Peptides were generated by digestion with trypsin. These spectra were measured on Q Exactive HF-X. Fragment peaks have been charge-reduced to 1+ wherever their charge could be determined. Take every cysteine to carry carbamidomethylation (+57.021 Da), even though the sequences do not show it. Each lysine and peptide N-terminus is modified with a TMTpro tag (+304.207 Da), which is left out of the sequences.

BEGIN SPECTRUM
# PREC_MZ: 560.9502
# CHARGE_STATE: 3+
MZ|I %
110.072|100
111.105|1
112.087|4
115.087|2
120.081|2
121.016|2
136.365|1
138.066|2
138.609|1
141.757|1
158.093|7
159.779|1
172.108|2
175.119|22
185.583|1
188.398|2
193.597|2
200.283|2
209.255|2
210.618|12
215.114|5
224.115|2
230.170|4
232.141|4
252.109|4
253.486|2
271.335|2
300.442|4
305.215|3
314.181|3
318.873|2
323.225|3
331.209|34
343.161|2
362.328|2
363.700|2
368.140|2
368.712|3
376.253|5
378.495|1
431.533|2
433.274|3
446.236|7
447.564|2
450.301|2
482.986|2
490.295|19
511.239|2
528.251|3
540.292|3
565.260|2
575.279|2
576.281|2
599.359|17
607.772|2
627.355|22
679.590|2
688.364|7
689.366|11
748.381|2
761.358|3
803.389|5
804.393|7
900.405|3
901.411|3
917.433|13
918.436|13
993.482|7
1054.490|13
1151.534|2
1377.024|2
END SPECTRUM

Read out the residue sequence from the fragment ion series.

Precursor m/z 560.9502 at 3+ works out to 1679.829 Da neutral mass.

For the y series, read from the C-terminus and start from water plus a proton (19.018):
y1 175.119: +156.101 = R
y2 232.141: +57.022 = G
y3 331.209: +99.068 = V
y4 446.236: +115.027 = D
y5 575.279: +129.043 = E
y6 688.364: +113.085 = L/I
y7 803.389: +115.025 = D
y8 917.433: +114.044 = N
y9 1054.490: +137.057 = H
Remainder from the last y ion to MH+: 626.35 = an unresolved gap

b ions read from the N-terminal end; the starting point is a proton (1.007):
b1 376.253: +375.246 = A with the terminal +304.21
b2 433.274: +57.021 = G
b3 490.295: +57.021 = G
b4 627.355: +137.060 = H
b? 993.482: +366.127 = an unresolved gap

For the matched peptide, AGGHHNDLEDVGR, the calculated mass is 1679.830 Da. The mass differences alone cannot distinguish L from I.

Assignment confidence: confident
Peak identities:
- 175.119: y_1
- 232.141: y_2
- 331.209: y_3
- 446.236: y_4
- 575.279: y_5
- 688.364: y_6
- 803.389: y_7
- 917.433: y_8
- 1054.490: y_9
- 376.253: b_1
- 433.274: b_2
- 490.295: b_3
- 627.355: b_4
- 314.181: b_4^2
- 993.482: b_7
- 158.093: y_1-NH3
- 215.114: y_2-NH3
- 900.405: y_8-NH3
- 599.359: a_4
- 224.115: internal HN-CO
- 252.109: internal HN
- 343.161: internal NDL
- 110.072: imm. H
- 112.087: imm. R-NH3
- 305.215: cleaved tag
- 901.411: y_8-NH3+i
- 918.436: y_8+i